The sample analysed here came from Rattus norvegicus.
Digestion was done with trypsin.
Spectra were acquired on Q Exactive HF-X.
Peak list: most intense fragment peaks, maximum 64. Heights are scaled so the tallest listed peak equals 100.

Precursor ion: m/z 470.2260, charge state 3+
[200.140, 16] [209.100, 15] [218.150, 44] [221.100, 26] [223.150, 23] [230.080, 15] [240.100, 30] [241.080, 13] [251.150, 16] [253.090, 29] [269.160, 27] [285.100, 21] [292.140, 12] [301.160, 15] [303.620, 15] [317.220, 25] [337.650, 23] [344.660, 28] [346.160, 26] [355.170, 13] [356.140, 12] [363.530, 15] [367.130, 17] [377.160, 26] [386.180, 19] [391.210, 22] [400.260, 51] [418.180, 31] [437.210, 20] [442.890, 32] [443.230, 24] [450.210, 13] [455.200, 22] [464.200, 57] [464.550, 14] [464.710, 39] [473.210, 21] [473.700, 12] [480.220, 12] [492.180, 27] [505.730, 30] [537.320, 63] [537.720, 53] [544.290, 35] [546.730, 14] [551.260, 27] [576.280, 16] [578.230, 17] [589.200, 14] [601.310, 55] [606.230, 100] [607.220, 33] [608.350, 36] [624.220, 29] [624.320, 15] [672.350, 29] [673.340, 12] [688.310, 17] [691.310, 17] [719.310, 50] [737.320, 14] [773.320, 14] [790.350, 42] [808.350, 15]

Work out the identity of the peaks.
218.15 is y2 +AK | 317.22 is y3 +V | 601.31 is y5 +HM[+15.9949] | 301.16 is y5++ | 672.35 is y6 +A | 576.28 is y10++ | 737.32 is b6 | 808.35 is b7 +A | 473.21 is b8++ +H | 546.73 is b9++ +M[+15.9949] | 200.14 is y2-H2O | 269.16 is y5-CH4SO++ | 608.35 is y6-CH4SO | 240.10 is b2-H2O | 241.08 is b2-NH3 | 377.16 is b3-H2O | 492.18 is b4-H2O | 606.23 is b5-H2O | 607.22 is b5-NH3 | 303.62 is b5-H2O++ | 719.31 is b6-H2O | 790.35 is b7-H2O | 464.20 is b8-H2O++ | 537.72 is b9-H2O++ | 464.55 is precursor-NH3+++ | 285.10 is internal HM[+15.9949] | 356.14 is internal AHM[+15.9949] | 480.22 is internal HDNI

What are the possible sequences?
EQHDNIAHM[+15.9949]VAK (firm, 99%)

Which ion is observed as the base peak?
Ion b5-H2O is the peak at m/z 606.230: the first 5 residues (EQHDN), charge 1+ after loss of water.

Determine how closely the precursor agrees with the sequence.
A theoretical m/z of 470.2261 puts the error at -0.2 ppm.